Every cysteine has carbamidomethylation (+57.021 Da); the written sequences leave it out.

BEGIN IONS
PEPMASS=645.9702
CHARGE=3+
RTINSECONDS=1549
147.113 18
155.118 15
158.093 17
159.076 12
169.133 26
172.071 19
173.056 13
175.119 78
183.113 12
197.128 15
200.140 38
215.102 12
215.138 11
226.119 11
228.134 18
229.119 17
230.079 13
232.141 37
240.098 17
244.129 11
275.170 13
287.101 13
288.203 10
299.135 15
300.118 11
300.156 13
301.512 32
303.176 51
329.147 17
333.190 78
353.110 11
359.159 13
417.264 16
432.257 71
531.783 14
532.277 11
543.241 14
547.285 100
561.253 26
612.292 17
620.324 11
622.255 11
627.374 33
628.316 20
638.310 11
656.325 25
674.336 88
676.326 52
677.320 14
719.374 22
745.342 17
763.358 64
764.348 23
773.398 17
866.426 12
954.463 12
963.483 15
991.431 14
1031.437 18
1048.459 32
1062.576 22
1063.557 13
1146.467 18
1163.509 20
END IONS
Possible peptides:
#1 KDDTTIVDGGGNSEDVTGR [secure]
Molecular formula: C76H126N24O35; Precursor neutral mass: 1934.889 Da; Specificity: one end was not made by the enzyme; Stretches of unproven order: K1-D2, G9-N12
Fragment matches: 175.119 is y1, 232.141 is y2, 333.190 is y3, 432.257 is y4, 547.285 is y5, 676.326 is y6, 763.358 is y7, 1048.459 is y11, 244.129 is b2, 359.159 is b3, 561.253 is b5, 674.336 is b6, 773.398 is b7, 158.093 is y1-NH3, 745.342 is y7-H2O, 1031.437 is y11-NH3, 1146.467 is y12-NH3, 226.119 is b2-H2O, 543.241 is b5-H2O, 656.325 is b6-H2O, 159.076 is internal TG, 172.071 is internal GN, 173.056 is internal DG, 197.128 is internal TI-H2O, 215.102 is internal VD, 215.138 is internal TI, 230.079 is internal DGG, 287.101 is internal DGGG, 329.147 is internal VDGG

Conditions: The biological material was derived from Streptomyces peucetius subsp. caesius. enzyme=trypsin. Precursors were fragmented using HCD; instrument: Q Exactive HF.